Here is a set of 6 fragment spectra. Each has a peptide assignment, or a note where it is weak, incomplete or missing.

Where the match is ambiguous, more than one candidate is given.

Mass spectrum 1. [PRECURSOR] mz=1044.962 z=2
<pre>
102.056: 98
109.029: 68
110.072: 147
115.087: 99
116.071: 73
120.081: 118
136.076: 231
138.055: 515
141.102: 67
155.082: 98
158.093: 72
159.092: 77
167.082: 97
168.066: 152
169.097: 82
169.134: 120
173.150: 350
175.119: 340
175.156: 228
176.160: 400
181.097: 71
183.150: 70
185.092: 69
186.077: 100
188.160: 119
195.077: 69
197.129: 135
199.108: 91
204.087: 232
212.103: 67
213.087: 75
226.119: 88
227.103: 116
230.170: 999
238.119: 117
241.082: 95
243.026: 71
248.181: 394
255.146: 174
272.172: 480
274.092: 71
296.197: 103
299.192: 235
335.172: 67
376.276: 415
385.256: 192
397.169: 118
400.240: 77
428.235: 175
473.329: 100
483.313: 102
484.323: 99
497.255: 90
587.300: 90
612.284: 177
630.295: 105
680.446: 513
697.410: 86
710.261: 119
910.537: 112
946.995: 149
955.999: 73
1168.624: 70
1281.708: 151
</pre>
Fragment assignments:
intact tag 230.170
y6 680.446
y2 272.172
y1 175.119
y3 385.256
b2-98 428.235
y2-17 255.146
y11 1281.708
b4-98 710.261
b1 397.169
y8 910.537
internal PVV 296.197
y4 484.323
immonium E 102.056
y1-17 158.093
y10 1168.624
First choice: (tmt)-S(ph)ES(ph)DLEETEPVVIPR
Assignment confidence: 90%
Close rivals: -
Mods: a TMT 6/10/11-plex tag on the N-terminus, phosphorylation on S1 and phosphorylation on S3
Chemical formula: C80[13C]4H140N19[15N]O37P2
Protein's organism: Homo sapiens

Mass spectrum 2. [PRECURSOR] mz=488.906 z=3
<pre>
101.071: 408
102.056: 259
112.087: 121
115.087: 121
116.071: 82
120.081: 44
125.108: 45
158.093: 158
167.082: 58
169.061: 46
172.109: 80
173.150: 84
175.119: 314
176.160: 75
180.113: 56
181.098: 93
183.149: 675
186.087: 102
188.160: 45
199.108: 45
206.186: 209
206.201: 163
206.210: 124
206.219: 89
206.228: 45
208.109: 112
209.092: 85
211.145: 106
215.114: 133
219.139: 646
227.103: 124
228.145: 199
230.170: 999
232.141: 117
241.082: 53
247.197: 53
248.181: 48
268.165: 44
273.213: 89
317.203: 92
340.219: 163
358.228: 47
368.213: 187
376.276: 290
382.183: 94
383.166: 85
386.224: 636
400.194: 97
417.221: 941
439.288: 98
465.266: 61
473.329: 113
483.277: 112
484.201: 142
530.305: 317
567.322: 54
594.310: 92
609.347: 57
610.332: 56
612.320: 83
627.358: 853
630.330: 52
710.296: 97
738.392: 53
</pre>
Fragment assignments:
intact tag 230.170
y4 417.221
y6 627.358
b2-98 386.224
immonium Q 101.071
y5 530.305
y1 175.119
immonium E 102.056
y1-17 158.093
b2 484.201
y2-17 215.114
immonium R-17 112.087
y2 232.141
b3-98 483.277
b4 710.296
y4-17 400.194
b1 317.203
b4-98 612.320
y6-17 610.332
y7-17 738.392
internal PIG 268.165
First choice: (tmt)-SS(ph)PEQPIGQGR
Assignment confidence: 98%
Close rivals: -
Mods: a TMT 6/10/11-plex tag on the N-terminus and phosphorylation on S2
Chemical formula: C55[13C]4H99N17[15N]O23P
Protein's organism: Homo sapiens

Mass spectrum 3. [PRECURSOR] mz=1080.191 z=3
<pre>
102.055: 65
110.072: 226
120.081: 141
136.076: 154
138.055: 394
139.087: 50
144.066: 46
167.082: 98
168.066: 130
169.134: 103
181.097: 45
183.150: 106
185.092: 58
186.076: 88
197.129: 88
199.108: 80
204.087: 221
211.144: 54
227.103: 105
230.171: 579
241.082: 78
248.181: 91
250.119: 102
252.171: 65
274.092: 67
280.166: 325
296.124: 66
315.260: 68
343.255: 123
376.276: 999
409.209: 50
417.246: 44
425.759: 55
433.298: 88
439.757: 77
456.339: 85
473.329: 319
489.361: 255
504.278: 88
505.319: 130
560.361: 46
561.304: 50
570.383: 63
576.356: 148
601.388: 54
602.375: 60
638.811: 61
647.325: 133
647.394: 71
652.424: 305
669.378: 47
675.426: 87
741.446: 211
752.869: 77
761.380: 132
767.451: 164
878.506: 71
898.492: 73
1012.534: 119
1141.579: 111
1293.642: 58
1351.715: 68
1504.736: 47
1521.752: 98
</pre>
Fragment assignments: none made
First choice: no reliable match

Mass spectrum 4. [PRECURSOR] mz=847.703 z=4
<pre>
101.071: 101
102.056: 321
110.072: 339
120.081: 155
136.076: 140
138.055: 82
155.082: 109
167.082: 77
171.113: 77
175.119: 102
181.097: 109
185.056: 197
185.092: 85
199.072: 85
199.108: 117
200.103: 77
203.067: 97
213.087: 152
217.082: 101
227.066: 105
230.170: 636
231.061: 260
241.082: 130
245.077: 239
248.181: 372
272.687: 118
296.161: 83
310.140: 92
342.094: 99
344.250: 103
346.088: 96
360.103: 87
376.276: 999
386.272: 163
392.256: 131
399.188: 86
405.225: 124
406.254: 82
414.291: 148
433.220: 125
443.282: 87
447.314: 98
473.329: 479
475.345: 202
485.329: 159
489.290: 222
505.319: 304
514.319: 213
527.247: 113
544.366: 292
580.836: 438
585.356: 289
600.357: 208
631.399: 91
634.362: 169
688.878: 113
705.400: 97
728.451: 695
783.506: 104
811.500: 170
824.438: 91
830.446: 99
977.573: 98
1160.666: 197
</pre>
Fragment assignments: none made
First choice: unknown

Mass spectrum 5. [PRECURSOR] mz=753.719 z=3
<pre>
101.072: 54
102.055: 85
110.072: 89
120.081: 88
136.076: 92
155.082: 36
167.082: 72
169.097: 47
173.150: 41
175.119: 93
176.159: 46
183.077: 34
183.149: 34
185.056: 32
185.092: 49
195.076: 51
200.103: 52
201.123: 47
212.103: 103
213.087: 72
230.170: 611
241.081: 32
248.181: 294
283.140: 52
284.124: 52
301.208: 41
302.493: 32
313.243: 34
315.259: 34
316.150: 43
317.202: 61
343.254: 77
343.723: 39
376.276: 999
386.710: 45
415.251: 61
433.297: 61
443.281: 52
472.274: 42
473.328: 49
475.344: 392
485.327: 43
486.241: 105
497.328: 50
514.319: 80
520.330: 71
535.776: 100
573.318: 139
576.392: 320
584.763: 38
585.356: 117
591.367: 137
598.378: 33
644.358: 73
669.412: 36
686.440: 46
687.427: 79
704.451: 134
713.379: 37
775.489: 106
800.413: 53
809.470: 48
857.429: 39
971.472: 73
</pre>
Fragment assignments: none made
First choice: not identified

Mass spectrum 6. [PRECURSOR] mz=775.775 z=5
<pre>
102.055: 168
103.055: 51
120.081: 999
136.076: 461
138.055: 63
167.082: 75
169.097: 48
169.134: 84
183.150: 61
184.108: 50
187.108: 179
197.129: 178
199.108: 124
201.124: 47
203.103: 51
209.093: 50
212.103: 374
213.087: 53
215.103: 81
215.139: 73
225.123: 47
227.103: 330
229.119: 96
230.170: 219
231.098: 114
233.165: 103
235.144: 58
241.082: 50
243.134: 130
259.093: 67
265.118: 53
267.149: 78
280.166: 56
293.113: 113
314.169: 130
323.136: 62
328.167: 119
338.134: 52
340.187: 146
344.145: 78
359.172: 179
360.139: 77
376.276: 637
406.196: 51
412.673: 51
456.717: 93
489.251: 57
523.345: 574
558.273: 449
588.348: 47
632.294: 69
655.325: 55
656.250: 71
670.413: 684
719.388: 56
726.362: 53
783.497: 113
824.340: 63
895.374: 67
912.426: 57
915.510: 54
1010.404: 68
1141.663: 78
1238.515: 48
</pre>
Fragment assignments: none made
First choice: not identified

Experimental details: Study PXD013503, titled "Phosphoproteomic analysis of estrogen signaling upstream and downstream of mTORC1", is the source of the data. Organism(s): Homo sapiens. The experiment used Q Exactive as its mass spectrometer.